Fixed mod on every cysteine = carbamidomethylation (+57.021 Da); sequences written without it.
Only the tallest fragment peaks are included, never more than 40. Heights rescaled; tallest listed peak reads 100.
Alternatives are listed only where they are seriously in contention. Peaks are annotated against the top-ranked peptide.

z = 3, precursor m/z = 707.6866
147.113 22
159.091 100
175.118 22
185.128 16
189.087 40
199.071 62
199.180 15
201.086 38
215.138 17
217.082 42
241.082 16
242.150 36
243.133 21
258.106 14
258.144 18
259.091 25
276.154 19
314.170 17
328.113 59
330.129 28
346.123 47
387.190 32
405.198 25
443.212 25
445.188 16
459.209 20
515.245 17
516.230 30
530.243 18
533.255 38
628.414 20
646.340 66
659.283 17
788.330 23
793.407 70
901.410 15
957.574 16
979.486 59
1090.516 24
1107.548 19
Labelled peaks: 147.113 is y1, 159.091 is imm. W, 185.128 is internal-LA, 189.087 is a2, 199.071 is b2-H2O, 201.086 is internal-AE, 215.138 is internal-EL-CO, 217.082 is b2, 241.082 is internal-EE-H2O, 242.150 is internal-LQ, 243.133 is internal-EL, 258.106 is internal-QE, 258.144 is y2-H2O, 259.091 is internal-EE, 276.154 is y2, 314.170 is internal-ELA, 328.113 is b3-H2O, 330.129 is internal-AEE, 346.123 is b3, 387.190 is y3-H2O, 405.198 is y3, 443.212 is internal-ELAE, 459.209 is b4, 515.245 is y4-H2O, 516.230 is y4-NH3, 530.243 is b5, 533.255 is y4, 646.340 is y5, 659.283 is b6, 788.330 is b7, 793.407 is y6, 901.410 is b8, 979.486 is y7, 1090.516 is y8-NH3, 1107.548 is y8
Putative peptide: DTELAEELLQWFLQEEK
ID confidence: 0.99
PTMs: none | Calculated mass: 2120.0314 Da | Error: +3.1 ppm | Intensity explained: 93% | Cleavages seen: 15 of 16 | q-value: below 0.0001 | Protein match: Clathrin heavy chain 1 (CLTC, Q00610) | Organism: Homo sapiens

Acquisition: Organism(s): Homo sapiens. The peptides result from digestion with trypsin. Precursors were fragmented using HCD; instrument: Q Exactive.